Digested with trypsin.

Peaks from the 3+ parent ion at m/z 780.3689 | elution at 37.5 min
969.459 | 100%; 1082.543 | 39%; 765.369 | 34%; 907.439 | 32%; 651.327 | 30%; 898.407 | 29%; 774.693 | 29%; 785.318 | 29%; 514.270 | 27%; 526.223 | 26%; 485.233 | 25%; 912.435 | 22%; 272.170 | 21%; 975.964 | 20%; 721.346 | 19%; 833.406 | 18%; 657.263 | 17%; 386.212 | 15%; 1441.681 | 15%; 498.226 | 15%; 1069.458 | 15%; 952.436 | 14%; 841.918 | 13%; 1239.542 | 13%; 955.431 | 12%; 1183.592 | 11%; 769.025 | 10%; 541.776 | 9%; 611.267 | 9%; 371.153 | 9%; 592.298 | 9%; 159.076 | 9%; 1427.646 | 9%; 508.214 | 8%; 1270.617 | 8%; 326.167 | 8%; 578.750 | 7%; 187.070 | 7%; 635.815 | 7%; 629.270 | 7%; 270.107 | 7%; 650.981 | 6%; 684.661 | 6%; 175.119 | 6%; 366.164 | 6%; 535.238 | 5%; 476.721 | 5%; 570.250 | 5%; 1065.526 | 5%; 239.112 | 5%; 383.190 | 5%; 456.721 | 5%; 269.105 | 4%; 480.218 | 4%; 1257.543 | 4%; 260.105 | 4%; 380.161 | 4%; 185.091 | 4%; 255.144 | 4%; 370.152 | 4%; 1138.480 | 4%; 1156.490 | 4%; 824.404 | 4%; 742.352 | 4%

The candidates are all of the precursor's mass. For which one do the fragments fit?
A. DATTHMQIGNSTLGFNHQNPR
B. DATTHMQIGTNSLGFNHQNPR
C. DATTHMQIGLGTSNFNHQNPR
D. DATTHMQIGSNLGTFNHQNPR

The answer is A, DATTHMQIGNSTLGFNHQNPR. Ion types: b and y; matched: 36 for A, 28 for B, 22 for C and 26 for D.

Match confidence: firm
Peak assignments:
  159.076 a2+
  175.119 y1+
  187.070 b2+
  239.112 internal TH
  255.144 y2-NH3+
  260.105 internal MQ
  269.105 internal HM
  270.107 b3-H2O+
  272.170 y2+
  326.167 y5++
  370.152 internal THM
  371.153 b4-H2O+
  383.190 y6++
  386.212 y3+
  456.721 y7++
  476.721 y8-NH3++
  485.233 y8++
  498.226 a5+
  508.214 b5-H2O+
  514.270 y4+
  526.223 b5+
  535.238 b10++
  541.776 y9++
  578.750 b11++
  592.298 y10++
  629.270 b12++
  635.815 y11++
  651.327 y5+
  657.263 b6+
  684.661 y18+++
  721.346 y13++
  765.369 y6+
  774.693 parent-NH3+++
  785.318 b7+
  833.406 y15-NH3++
  841.918 y15++
  898.407 b8+
  907.439 y16++
  912.435 y7+
  952.436 y8-NH3+
  955.431 b9+
  969.459 y8+
  975.964 y17++
  1065.526 y9-NH3+
  1069.458 b10+
  1082.543 y9+
  1138.480 b11-H2O+
  1156.490 b11+
  1183.592 y10+
  1239.542 b12-H2O+
  1257.543 b12+
  1270.617 y11+
  1427.646 b14+
  1441.681 y13+